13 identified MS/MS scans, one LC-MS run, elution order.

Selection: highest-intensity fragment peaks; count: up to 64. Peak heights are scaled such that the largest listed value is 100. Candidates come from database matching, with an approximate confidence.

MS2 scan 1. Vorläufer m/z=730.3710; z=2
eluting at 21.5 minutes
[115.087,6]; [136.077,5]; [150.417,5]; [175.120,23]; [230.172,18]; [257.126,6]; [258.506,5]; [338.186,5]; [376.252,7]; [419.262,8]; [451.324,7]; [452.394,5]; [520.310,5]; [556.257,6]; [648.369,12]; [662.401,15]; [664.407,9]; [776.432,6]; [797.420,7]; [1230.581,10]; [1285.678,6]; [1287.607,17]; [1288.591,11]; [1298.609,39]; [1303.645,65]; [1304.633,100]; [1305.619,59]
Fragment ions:
- y1 +R, 175.120
- y2 +Y, 338.186
- y4 +MS, 556.257
- b1 +(+304.21)-N, 419.262
- b2 +T, 520.310
- b3 +Q, 648.369
- b4 +Q, 776.432
- immonium Y, 136.077
Suggested sequence: (+304.21)-NTQQQMSYR
Confidence: 0.90
Precursor error: +4.4 ppm; Backbone bonds with an ion: 7 of 8; Protein match: BRISC complex subunit Abraxas 2 (Abraxas2, Q3TCJ1)

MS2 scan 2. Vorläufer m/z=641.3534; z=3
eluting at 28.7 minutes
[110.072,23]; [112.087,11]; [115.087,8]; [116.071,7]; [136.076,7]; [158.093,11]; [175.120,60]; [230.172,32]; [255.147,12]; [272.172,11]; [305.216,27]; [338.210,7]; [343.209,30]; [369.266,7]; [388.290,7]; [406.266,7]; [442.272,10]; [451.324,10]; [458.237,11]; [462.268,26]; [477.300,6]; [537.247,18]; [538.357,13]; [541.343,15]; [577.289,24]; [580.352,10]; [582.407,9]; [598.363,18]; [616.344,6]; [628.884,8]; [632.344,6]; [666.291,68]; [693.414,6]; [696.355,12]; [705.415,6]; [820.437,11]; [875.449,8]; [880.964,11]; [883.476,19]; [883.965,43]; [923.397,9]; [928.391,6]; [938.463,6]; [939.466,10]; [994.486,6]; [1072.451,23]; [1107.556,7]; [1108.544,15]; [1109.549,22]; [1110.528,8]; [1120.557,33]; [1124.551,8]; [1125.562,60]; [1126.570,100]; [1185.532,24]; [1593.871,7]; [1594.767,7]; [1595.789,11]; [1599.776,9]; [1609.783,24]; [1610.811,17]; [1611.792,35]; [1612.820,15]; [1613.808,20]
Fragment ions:
- y1 +R, 175.120
- y4 +TC(+57.02)T, 537.247
- y5 +E, 666.291
- y7 +FD, 928.391
- y9 +GS, 1072.451
- y10 +I, 1185.532
- b1^2 +(+304.21)-K(+304.21), 369.266
- b6^2, 628.884
- b7^2 +E, 693.414
- y1-NH3, 158.093
- immonium R-NH3, 112.087
- cleaved tag, 305.216
Suggested sequence: (+304.21)-K(+304.21)IGSFDETC(+57.02)TR
Confidence: 0.99
Precursor error: +8.3 ppm; Backbone bonds with an ion: 6 of 10

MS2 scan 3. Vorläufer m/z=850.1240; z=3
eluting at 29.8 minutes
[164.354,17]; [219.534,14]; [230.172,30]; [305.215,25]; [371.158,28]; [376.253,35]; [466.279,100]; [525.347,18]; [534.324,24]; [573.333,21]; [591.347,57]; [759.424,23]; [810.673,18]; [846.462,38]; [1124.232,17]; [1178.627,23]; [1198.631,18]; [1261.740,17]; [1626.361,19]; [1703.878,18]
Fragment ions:
- y4, 466.279
- b1 +(+304.21)-A, 376.253
- b3 +GT, 534.324
- b4 +G, 591.347
- b6 +PA, 759.424
- b7 +S, 846.462
- b4-H2O, 573.333
- b19-H2O^2, 1178.627
- int(PSAD), 371.158
- cleaved tag, 305.215
Suggested sequence: (+304.21)-AGTGPASPSADAMTMK(+304.21)PPPR
Confidence: 0.90
Precursor error: +2.6 ppm; Backbone bonds with an ion: 6 of 19; Protein match: Contactin-2 (Cntn2, Q61330)

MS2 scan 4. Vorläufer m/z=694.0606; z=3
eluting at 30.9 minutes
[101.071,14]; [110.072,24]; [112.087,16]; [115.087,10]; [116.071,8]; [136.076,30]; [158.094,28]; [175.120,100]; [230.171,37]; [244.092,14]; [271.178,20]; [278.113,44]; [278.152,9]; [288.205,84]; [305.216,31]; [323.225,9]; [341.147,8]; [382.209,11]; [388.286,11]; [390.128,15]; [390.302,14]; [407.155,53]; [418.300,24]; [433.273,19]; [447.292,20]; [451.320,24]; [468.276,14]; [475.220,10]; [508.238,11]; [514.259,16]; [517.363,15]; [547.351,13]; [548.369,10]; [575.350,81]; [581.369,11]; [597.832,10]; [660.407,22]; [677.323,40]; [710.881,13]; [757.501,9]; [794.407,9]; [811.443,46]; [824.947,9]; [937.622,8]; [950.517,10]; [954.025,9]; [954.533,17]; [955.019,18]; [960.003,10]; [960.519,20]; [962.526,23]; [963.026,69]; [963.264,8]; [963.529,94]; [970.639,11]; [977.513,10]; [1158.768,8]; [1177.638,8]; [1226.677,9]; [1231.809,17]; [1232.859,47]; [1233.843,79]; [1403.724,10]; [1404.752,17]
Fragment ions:
- y1 +R, 175.120
- y9, 811.443
- y12^2 +NIR, 597.832
- y14^2 +PE, 710.881
- b1 +(+304.21)-Q, 433.273
- b3 +LN, 660.407
- b13^2, 824.947
- y1-NH3, 158.094
- y9-NH3, 794.407
- y10-NH3, 950.517
- y12-NH3, 1177.638
- y14-NH3, 1403.724
- immonium Q, 101.071
- immonium R-NH3, 112.087
- cleaved tag, 305.216
Suggested sequence: (+304.21)-QLNPENIRPGGPAGLSR
Confidence: 0.90
Precursor error: +4.3 ppm; Backbone bonds with an ion: 6 of 16

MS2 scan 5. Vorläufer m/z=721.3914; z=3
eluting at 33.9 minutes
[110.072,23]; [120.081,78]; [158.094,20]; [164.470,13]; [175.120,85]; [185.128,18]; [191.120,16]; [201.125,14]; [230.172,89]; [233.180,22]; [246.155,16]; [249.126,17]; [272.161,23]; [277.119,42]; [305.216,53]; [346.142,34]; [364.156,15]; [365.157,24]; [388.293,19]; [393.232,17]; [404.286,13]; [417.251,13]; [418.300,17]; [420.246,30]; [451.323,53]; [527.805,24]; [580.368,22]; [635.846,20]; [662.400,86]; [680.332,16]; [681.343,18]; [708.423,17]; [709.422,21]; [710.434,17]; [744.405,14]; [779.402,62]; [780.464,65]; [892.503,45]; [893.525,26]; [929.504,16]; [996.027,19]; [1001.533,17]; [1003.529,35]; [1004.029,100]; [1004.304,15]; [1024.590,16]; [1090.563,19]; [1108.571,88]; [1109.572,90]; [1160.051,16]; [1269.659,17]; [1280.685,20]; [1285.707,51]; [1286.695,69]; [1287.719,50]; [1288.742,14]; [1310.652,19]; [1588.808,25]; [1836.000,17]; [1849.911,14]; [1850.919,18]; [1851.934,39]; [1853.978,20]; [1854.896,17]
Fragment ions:
- y1 +R, 175.120
- y2 +A, 246.155
- y3 +F, 393.232
- y6 +GLV, 662.400
- y8 +TE, 892.503
- y10 +SE, 1108.571
- y12 +SD, 1310.652
- b1 +(+304.21)-D, 420.246
- b4^2 +K(+304.21)SD, 527.805
- b6^2 +SE, 635.846
- b9^2 +TEG, 779.402
- y1-NH3, 158.094
- y9-H2O, 1003.529
- y10-H2O, 1090.563
- int(GLVF), 417.251
- immonium F, 120.081
- cleaved tag, 305.216
- y10 13C, 1109.572
Suggested sequence: (+304.21)-DK(+304.21)SDSETEGLVFAR
Confidence: 0.99
Precursor error: +0.5 ppm; Backbone bonds with an ion: 9 of 13; Protein match: Erythrocyte membrane protein band 4.1 like 1 (Epb41l1, E9PV14)

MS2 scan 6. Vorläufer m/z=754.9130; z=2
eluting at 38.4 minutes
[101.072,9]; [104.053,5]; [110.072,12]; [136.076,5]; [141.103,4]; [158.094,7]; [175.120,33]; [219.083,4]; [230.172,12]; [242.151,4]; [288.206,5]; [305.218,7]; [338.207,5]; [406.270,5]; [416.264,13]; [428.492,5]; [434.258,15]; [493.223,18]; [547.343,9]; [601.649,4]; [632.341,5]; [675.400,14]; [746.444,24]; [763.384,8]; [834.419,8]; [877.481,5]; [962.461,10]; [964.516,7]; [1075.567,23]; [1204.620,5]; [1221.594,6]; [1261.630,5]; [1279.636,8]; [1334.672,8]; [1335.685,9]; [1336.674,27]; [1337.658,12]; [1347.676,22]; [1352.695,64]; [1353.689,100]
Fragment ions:
- y1 +R, 175.120
- y2 +L, 288.206
- y3 +Q, 416.264
- y5 +SE, 632.341
- y6 +M, 763.384
- y7 +A, 834.419
- y8 +Q, 962.461
- y9 +L, 1075.567
- b1 +(+304.21)-E, 434.258
- b2 +L, 547.343
- b3 +Q, 675.400
- b4 +A, 746.444
- b5 +M, 877.481
- b6 +S, 964.516
- b8 +EQ, 1221.594
- y1-NH3, 158.094
- a1, 406.270
- immonium Q, 101.072
- immonium M, 104.053
- cleaved tag, 305.218
Suggested sequence: (+304.21)-ELQAMSEQLR
Confidence: 0.99
Precursor error: +8.3 ppm; Backbone bonds with an ion: 9 of 9; Protein match: Ran-binding protein 9 (Ranbp9, P69566)

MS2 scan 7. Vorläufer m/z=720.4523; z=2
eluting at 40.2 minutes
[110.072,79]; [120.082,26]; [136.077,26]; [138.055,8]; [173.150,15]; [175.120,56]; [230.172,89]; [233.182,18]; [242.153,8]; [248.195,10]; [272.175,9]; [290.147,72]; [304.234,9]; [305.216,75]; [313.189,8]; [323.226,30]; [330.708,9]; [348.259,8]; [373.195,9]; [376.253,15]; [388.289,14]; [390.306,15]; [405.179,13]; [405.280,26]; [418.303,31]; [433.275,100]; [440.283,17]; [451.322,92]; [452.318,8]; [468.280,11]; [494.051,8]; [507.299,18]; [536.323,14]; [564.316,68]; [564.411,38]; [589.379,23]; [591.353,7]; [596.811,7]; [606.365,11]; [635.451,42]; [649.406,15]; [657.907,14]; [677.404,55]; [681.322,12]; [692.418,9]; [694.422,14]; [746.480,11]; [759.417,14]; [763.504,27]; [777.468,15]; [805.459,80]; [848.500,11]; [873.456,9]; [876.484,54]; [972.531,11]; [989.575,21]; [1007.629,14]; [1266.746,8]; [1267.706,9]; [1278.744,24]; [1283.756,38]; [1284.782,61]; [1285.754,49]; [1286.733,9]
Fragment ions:
- y1 +K(+304.21), 451.322
- y2 +L, 564.411
- y3 +A, 635.451
- y4 +Q, 763.504
- y6 +ML, 1007.629
- b1 +(+304.21)-Q, 433.275
- b2 +M, 564.316
- b3 +L, 677.404
- b4 +Q, 805.459
- b6 +AL, 989.575
- y4-NH3, 746.480
- a1, 405.280
- a2, 536.323
- a3, 649.406
- a4, 777.468
- int(LQA), 313.189
- int(MLQ), 373.195
- cleaved tag, 305.216
Suggested sequence: (+304.21)-QMLQALK(+304.21)
Confidence: 0.99
Precursor error: +5.1 ppm; Backbone bonds with an ion: 6 of 6; Protein match: Fibronectin type III and SPRY domain-containing protein 1 (Fsd1, Q7TPM6)

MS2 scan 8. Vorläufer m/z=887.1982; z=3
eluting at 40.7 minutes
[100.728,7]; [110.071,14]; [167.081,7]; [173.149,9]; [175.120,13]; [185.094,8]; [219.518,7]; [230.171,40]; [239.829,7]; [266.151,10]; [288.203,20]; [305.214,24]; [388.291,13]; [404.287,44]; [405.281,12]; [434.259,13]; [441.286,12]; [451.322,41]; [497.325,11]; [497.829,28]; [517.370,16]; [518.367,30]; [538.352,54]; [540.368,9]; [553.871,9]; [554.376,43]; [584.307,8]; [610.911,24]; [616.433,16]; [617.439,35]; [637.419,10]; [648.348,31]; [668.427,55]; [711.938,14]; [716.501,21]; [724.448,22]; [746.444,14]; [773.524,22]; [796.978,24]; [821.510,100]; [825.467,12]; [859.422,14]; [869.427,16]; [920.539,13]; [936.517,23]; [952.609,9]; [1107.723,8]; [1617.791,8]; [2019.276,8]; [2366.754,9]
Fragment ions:
- y1 +K(+304.21), 451.322
- y2 +S, 538.352
- y3 +V, 637.419
- y4 +S, 724.448
- y5 +P, 821.510
- y6 +D, 936.517
- b3^2 +(+304.21)-K(+304.21)GS, 441.286
- b4^2 +L, 497.829
- b5 +L, 1107.723
- b5^2, 554.376
- b6^2 +I, 610.911
- b7^2 +D, 668.427
- b8^2 +S, 711.938
- b9-H2O^2, 746.444
- b10-H2O^2, 796.978
- int(PS-H2O), 167.081
- int(PS), 185.094
- cleaved tag, 305.214
Suggested sequence: (+304.21)-K(+304.21)GSLLIDSSTIDPSVSK(+304.21)
Confidence: 0.99
Precursor error: +3.8 ppm; Backbone bonds with an ion: 12 of 16; Protein match: 3-hydroxyisobutyrate dehydrogenase, mitochondrial (Hibadh, Q99L13)

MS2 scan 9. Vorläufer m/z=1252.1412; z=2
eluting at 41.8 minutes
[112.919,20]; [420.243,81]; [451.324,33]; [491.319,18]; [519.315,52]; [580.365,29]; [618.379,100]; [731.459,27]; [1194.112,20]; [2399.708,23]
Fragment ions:
- y1 +K(+304.21), 451.324
- y2 +E, 580.365
- b1 +(+304.21)-D, 420.243
- b2 +V, 519.315
- b3 +V, 618.379
- b4 +I, 731.459
- a2, 491.319
Suggested sequence: (+304.21)-DVVIQDDDVEC(+57.02)TMVEK(+304.21)
Confidence: 0.90
Precursor error: +8.0 ppm; Backbone bonds with an ion: 6 of 15

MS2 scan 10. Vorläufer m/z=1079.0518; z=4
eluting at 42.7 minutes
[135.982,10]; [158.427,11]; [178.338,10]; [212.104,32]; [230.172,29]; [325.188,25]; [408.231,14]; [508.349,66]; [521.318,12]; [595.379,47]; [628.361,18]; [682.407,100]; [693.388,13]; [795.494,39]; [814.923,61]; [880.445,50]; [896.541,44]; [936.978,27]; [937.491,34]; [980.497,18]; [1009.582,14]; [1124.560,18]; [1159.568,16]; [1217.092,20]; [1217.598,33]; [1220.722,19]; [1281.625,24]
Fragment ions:
- y2 +GK(+304.21), 508.349
- y3 +S, 595.379
- y4 +S, 682.407
- y5 +L, 795.494
- y6 +T, 896.541
- y9 +PNL, 1220.722
- b6^2, 628.361
- b9^2 +EED, 814.923
- b10^2 +M, 880.445
- b11^2 +L, 936.978
- b12^2 +S, 980.497
- b16^2, 1159.568
- b17^2 +D, 1217.092
- int(PN), 212.104
- int(PNL), 325.188
- b17^2 13C, 1217.598
Suggested sequence: (+304.21)-STSENK(+304.21)EEDMLSGTEADAGC(+57.02)GLSDPNLTLSSGK(+304.21)
Confidence: 0.90
Precursor error: +14.8 ppm; Backbone bonds with an ion: 13 of 32; Protein match: Leucine-rich repeat-containing protein 47 (Lrrc47, Q505F5)

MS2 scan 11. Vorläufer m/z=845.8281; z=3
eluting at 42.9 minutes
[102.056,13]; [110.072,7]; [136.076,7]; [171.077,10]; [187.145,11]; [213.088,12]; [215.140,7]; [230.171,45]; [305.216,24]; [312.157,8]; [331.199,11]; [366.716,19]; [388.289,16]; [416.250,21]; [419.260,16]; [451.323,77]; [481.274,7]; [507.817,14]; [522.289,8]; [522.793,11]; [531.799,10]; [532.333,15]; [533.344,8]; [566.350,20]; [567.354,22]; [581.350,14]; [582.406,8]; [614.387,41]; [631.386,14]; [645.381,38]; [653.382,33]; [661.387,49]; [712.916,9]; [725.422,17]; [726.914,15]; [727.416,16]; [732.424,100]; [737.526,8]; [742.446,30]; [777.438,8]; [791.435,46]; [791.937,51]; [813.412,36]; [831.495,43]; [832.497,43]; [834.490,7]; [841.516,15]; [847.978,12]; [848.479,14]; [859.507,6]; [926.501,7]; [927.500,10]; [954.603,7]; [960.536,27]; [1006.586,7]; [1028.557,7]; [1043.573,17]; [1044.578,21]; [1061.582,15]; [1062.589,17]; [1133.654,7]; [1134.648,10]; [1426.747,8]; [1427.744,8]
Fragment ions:
- y1 +K(+304.21), 451.323
- y2 +Y, 614.387
- y3 +Q, 742.446
- y4 +V, 841.516
- y5 +L, 954.603
- b1 +(+304.21)-K(+304.21), 737.526
- b3^2 +YN, 507.817
- b4^2 +F, 581.350
- b5^2 +Q, 645.381
- b6^2 +Y, 726.914
- b7^2 +E, 791.435
- b8^2 +L, 847.978
- y3-NH3, 725.422
- immonium E, 102.056
- immonium Y, 136.076
- cleaved tag, 305.216
- b6^2 13C, 727.416
- b7^2 13C, 791.937
- b8^2 13C, 848.479
Suggested sequence: (+304.21)-K(+304.21)YNFQYELVQYK(+304.21)
Confidence: 0.90
Precursor error: +10.6 ppm; Backbone bonds with an ion: 10 of 11; Protein match: UDP-glucose:glycoprotein glucosyltransferase 1 (Uggt1, Q6P5E4)
Looks chimeric with: (+304.21)-NLEAVETLGSTSTIC(+57.02)SDK(+304.21) (3+, m/z 845.12): y2 566.350, y3 653.382, b3 661.387, b4 732.424, y4 813.412, b5 831.495, y5 926.501, b6 960.536, b7 1061.582

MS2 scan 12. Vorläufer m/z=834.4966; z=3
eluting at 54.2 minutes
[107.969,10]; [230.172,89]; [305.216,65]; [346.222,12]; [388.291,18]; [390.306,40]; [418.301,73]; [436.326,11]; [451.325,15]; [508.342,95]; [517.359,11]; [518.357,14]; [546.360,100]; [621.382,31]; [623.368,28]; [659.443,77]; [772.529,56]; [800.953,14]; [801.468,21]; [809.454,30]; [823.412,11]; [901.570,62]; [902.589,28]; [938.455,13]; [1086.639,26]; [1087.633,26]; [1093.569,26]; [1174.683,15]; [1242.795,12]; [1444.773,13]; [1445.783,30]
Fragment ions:
- y1 +K(+304.21), 451.325
- y2 +G, 508.342
- y3 +D, 623.368
- y4 +W, 809.454
- y5^2 +K(+304.21), 621.382
- y8^2 +PFD, 800.953
- b1 +(+304.21)-L, 418.301
- b2 +Q, 546.360
- b3 +L, 659.443
- b4 +L, 772.529
- b5 +E, 901.570
- a1, 390.306
- a2, 518.357
- int(PFDK(+304.21)WD), 1093.569
- cleaved tag, 305.216
Suggested sequence: (+304.21)-LQLLEPFDK(+304.21)WDGK(+304.21)
Confidence: 0.99
Precursor error: +6.7 ppm; Backbone bonds with an ion: 10 of 12; Protein match: Aconitate hydratase, mitochondrial (Aco2, Q99KI0)

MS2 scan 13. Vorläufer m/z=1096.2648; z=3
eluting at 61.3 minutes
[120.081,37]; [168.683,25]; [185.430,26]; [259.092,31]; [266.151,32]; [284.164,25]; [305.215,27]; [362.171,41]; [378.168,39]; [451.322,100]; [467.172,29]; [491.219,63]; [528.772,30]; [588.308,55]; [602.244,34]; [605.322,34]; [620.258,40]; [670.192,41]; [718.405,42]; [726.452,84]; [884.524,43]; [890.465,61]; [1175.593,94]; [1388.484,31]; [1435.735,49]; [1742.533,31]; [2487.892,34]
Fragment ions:
- y1 +K(+304.21), 451.322
- y3 +FQ, 726.452
- y5 +SA, 884.524
- b3 +(+304.21)-GQD, 605.322
- b4 +L, 718.405
- b6 +GD, 890.465
- b11, 1435.735
- b3-NH3, 588.308
- b9-H2O, 1175.593
- int(PSV-H2O), 266.151
- int(PSV), 284.164
- immonium F, 120.081
- cleaved tag, 305.215
Suggested sequence: (+304.21)-GQDLGDTTTLEDPSVITEILSAFQK(+304.21)
Confidence: 0.90
Precursor error: +7.6 ppm; Backbone bonds with an ion: 7 of 24; Protein match: Acetyl-coenzyme A synthetase 2-like, mitochondrial (Acss1, Q99NB1)

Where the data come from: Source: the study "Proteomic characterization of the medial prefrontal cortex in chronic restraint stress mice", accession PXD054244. Sample: Mus musculus. Sample conditions: material: medial prefrontal cortex. Protein digestion was performed with trypsin. Mass spectrometer: Orbitrap Fusion Lumos.